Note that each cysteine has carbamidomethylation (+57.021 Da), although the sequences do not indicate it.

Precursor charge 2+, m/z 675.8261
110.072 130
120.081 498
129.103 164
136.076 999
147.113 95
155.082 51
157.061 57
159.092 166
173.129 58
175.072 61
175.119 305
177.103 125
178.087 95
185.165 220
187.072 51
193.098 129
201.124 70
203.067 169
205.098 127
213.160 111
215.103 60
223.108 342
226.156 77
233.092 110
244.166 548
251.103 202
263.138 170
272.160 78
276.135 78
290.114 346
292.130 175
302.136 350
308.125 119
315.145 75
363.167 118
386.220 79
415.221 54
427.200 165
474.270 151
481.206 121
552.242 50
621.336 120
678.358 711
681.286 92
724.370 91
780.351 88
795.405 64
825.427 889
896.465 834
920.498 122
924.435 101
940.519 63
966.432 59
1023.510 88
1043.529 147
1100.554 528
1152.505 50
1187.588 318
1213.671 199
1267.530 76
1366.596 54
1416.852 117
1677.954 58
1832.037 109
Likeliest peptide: YSGFAFGFGIER, probability 99%
Mods: none
Error: -2.1 ppm
Measured neutral mass: 1349.638 Da
Peak assignments: 136.076 is Imm-Y, 825.427 is y7, 896.465 is y8, 678.358 is y6, 1100.554 is y10, 120.081 is Imm-F, 290.114 is b3-H2O, 223.108 is a2, 1187.588 is y11, 175.119 is y1, 251.103 is b2, 292.130 is int. SGF, 474.270 is y4, 1043.529 is y9, 205.098 is int. GF, 177.103 is int. GF-CO, 621.336 is y5, 308.125 is b3, 363.167 is int. SGFA, 233.092 is b2-H2O, 276.135 is int. GFA

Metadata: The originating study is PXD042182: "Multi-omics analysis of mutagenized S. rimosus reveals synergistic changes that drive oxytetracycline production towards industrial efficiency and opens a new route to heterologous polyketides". Organism(s): Streptomyces rimosus subsp. rimosus. Conditions of this sample: material: cells. Proteolysis was carried out with trypsin. The measurements were made on Q Exactive HF. Note that fragments of known charge are reported as if singly charged.